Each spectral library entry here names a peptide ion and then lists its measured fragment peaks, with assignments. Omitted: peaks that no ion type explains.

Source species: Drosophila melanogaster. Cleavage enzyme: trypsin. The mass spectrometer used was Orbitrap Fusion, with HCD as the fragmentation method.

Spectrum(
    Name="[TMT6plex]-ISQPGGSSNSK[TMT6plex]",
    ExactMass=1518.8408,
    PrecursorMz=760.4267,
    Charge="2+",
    x=np.array([216.097,230.170,315.259,343.254,376.275,402.291,412.275,430.286,463.307,481.759,530.349,536.782,540.334,558.344,577.351,664.382,712.420,751.417,769.440,808.439,856.471,865.456,944.501,945.487,962.509,1057.549,1073.541,1090.568,1159.586,1177.599]),
    ab=np.array([3,100,28,29,11,5,3,30,11,5,20,3,9,35,6,8,3,11,2,9,3,11,5,5,87,3,6,4,3,23]),
    assignment=["internal SQ","tag ion","a1","b1","y1","a2","b2-H2O","b2","y2","y8++","a3","y9-H2O++","b3-H2O","b3","y3","y4","b5","y5","b6","y6","b7","y7","y8-H2O","y8-NH3","y8","b9","y9-NH3","y9","y10-H2O","y10"]
)
How sure: 99%

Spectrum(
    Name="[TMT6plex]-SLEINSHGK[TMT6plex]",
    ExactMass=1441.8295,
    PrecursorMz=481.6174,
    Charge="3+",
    x=np.array([110.071,197.103,225.098,230.170,285.682,317.201,376.275,430.286,433.297,531.333,559.329,657.388,672.412,786.454,855.476,873.490]),
    ab=np.array([100,2,5,40,5,5,21,7,30,6,20,3,8,5,2,2]),
    assignment=["H immonium","internal SH-CO","internal SH","tag ion","y3++","b1","y1","b2","y2","a3","b3","y4","b4","b5","b6-H2O","b6"]
)
How sure: 99%

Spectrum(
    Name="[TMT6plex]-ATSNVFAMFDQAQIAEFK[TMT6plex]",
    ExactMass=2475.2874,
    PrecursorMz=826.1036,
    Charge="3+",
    x=np.array([120.081,175.090,183.076,200.103,201.087,203.085,214.155,219.113,230.170,235.107,242.150,244.092,251.121,263.102,279.116,301.207,313.187,315.129,328.161,376.275,391.161,394.143,402.254,462.198,465.180,489.287,523.344,575.335,603.330,634.375,652.386,674.403,702.398,723.423,821.472,836.508,849.466,892.507,920.503,946.560,947.541,964.566,1023.552,1035.603,1051.543,1198.614,1313.640]),
    ab=np.array([100,4,5,13,2,5,5,4,24,3,3,13,8,10,5,6,2,5,3,29,8,6,6,3,2,5,42,4,45,6,28,14,85,67,6,22,45,4,69,2,6,11,3,5,27,5,10]),
    assignment=["F immonium","internal AM-CO","internal AE-H2O","internal QA","internal AE","internal AM","internal QI-CO","internal FA","tag ion","internal FD-CO","internal QI","internal DQ","internal MF-CO","internal FD","internal MF","b1","internal AQI","internal DQA","internal QAQ","y1","internal FDQ","internal MFD","b2","internal FDQA","internal AMFD","b3","y2","a4","b4","y3-H2O","y3","a5","b5","y4","a6","y5","b6","a7","b7","y6-H2O","y6-NH3","y6","a8","y7","b8","b9","b10"]
)
How sure: 99%

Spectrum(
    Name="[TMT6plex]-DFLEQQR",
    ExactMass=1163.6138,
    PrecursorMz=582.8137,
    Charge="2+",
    x=np.array([112.087,120.081,158.092,175.119,230.170,233.164,240.097,257.124,258.108,261.159,286.151,303.177,317.202,345.196,414.210,431.236,464.270,492.265,560.278,577.355,605.349,673.361,706.397,734.391,820.430,834.456,844.440,862.450]),
    ab=np.array([19,25,34,100,79,9,25,8,9,8,24,17,9,66,11,31,33,90,15,25,82,13,21,81,88,12,7,24]),
    assignment=["R-NH3 immonium","F immonium","y1-NH3","y1","tag ion","internal FL-CO","internal EQ-H2O","internal QQ","internal EQ","internal FL","y2-NH3","y2","a1","b1","y3-NH3","y3","a2","b2","y4","a3","b3","y5","a4","b4","y6","a5","b5-H2O","b5"]
)
How sure: 99%

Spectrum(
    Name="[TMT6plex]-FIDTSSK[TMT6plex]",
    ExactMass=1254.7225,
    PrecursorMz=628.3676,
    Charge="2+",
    x=np.array([120.081,230.170,349.243,376.275,377.238,462.327,463.307,490.322,550.339,605.349,619.362,633.377,651.387,678.402,688.386,706.396,748.401,749.391,765.433,766.413,775.418,793.428,852.466,861.490,862.447,879.497,880.455]),
    ab=np.array([2,100,22,14,43,7,14,13,15,46,4,2,37,3,2,9,2,1,3,23,3,7,2,1,2,20,4]),
    assignment=["F immonium","tag ion","a1","y1","b1","a2","y2","b2","y3","b3","parent-H2O++","y4-H2O","y4","a4","b4-H2O","b4","y5-H2O","y5-NH3","a5","y5","b5-H2O","b5","a6","y6-H2O","b6-H2O","y6","b6"]
)
How sure: 99%

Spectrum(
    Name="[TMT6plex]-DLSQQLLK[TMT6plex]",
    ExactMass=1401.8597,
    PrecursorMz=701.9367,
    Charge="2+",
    x=np.array([216.098,230.169,344.156,345.196,376.275,430.286,457.241,458.281,489.359,517.316,527.304,545.313,602.443,645.375,655.362,673.371,692.928,693.424,713.475,730.501,773.434,801.429,841.535,858.560,886.516,896.501,914.512,945.592,999.603,1027.597,1058.677]),
    ab=np.array([3,100,4,70,62,18,6,25,39,7,4,26,25,12,7,32,7,14,7,17,19,74,5,7,8,3,48,23,5,22,16]),
    assignment=["internal SQ","tag ion","internal SQQ","b1","y1","a2","internal LSQQ","b2","y2","a3","b3-H2O","b3","y3","a4","b4-H2O","b4","parent-H2O++","parent-NH3++","y4-NH3","y4","a5","b5","y5-NH3","y5","a6","b6-H2O","b6","y6","a7","b7","y7"]
)
How sure: 99%